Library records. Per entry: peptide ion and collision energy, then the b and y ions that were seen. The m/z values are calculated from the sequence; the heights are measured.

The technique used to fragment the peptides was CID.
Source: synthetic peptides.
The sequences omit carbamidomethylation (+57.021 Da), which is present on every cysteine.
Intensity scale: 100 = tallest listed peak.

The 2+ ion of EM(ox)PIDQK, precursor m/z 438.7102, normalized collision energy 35
147.113	4	y1
275.171	19	y2
277.085	12	b2
300.671	29	y5++
374.138	3	b3
390.198	66	y3
487.222	2	b4
503.282	3	y4
600.335	100	y5
602.249	14	b5
730.308	2	b6

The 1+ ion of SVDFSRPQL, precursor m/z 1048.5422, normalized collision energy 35
357.213	6	y3
600.346	2	y5
692.336	24	b6
747.415	100	y6
862.442	4	y7
917.448	6	b8

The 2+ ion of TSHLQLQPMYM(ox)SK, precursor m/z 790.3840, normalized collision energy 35
326.146	10	b3
381.180	5	y3
439.230	14	b4
507.243	2	y8++
544.244	7	y4
567.289	14	b5
571.273	5	y9++
600.298	1	b10++
627.815	6	y10++
673.815	4	b11++
675.284	5	y5
680.373	27	b6
696.344	52	y11++
717.331	5	b12++
739.860	2	y12++
772.337	100	y6
808.431	35	b7
900.395	14	y7
1013.479	19	y8
1036.524	6	b9
1141.538	15	y9
1199.588	6	b10
1254.622	11	y10
1346.623	2	b11

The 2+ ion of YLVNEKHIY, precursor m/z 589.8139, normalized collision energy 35
182.081	7	y1
277.155	21	b2
280.663	1	y4++
295.165	7	y2
376.223	3	b3
402.206	2	y6++
432.224	9	y3
442.735	28	b7++
451.740	28	y7++
490.266	14	b4
499.277	100	b8++
508.282	43	y8++
560.319	12	y4
619.309	7	b5
689.362	5	y5
747.404	21	b6
803.405	31	y6
884.462	14	b7
902.473	37	y7
997.547	7	b8
1015.557	3	y8

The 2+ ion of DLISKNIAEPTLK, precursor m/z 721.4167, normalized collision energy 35
229.118	11	b2
260.197	5	y2
329.692	3	y6++
342.202	10	b3
361.245	4	y3
428.250	2	b8++
429.234	10	b4
443.256	5	y8++
458.297	82	y4
507.303	7	y9++
541.298	3	b10++
550.819	36	y10++
557.329	7	b5
587.340	17	y5
591.822	2	b11++
607.361	23	y11++
648.364	2	b12++
658.377	53	y6
663.903	48	y12++
671.372	11	b6
771.461	30	y7
784.456	15	b7
855.493	10	b8
885.504	100	y8
984.536	42	b9
1013.599	21	y9
1100.631	59	y10
1182.636	4	b11
1213.715	6	y11
1295.721	7	b12

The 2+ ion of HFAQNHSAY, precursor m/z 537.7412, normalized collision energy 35
182.081	10	y1
239.108	7	y4++
253.118	10	y2
285.135	10	b2
340.150	10	y3
360.159	7	y6++
368.170	80	b6++
411.686	100	b7++
447.204	100	b8++
477.209	23	y4
484.230	7	b4
598.273	20	b5
735.332	23	b6
790.348	10	y7
822.364	7	b7
893.401	3	b8
937.416	3	y8